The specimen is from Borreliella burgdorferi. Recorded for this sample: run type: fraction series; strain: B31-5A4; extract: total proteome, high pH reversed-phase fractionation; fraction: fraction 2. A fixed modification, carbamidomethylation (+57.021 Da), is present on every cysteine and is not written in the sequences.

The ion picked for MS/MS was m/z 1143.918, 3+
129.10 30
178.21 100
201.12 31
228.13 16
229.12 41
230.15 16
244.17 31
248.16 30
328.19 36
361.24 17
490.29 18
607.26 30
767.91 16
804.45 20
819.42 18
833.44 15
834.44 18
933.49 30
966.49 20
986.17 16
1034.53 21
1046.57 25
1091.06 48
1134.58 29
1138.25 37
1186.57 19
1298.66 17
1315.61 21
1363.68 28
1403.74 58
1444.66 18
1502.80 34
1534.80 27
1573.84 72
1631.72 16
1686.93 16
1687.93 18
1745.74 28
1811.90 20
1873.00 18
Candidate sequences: not identified